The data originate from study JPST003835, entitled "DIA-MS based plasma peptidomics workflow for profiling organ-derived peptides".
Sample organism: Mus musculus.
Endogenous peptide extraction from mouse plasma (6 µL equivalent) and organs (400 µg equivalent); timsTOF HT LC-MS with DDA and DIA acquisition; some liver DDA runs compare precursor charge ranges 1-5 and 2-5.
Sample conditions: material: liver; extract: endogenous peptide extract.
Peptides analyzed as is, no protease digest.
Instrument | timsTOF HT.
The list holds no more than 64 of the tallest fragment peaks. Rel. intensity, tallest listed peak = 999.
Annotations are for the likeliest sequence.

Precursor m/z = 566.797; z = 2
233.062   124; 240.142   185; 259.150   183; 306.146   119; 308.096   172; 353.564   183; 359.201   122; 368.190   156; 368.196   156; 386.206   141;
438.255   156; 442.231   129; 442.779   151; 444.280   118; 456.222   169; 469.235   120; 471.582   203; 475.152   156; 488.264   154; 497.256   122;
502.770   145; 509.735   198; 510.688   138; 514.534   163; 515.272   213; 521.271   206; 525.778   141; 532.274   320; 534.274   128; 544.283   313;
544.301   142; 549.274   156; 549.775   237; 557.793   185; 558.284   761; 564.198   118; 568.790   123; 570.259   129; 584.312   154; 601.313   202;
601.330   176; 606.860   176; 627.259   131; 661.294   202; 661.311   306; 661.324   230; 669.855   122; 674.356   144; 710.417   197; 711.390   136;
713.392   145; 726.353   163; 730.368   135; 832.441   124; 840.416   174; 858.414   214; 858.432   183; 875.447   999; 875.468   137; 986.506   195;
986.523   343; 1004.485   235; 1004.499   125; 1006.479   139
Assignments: 532.274 -> y4, 661.311 -> y5, 875.447 -> y7, 1004.485 -> y8, 601.313 -> b5, 858.414 -> b7, 986.523 -> b8, 386.206 -> y3-H2O, 840.416 -> b7-H2O, 557.793 -> precursor-H2O 2+, 558.284 -> precursor-NH3 2+
Putative peptide: KETIEQEKQ - very strong, 99%
Chemical formula: C47H81N13O19 | Share of listed intensity explained: 31% | Bond coverage: 6 of 8 | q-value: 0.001 | Protein: Thymosin beta-4 (Tmsb4x, P20065) | Residues: 38-46 | Taxon: Mus musculus | Precursor neutral mass: 1131.579 Da | Stretches of unproven order: T3-I4, Q6-E7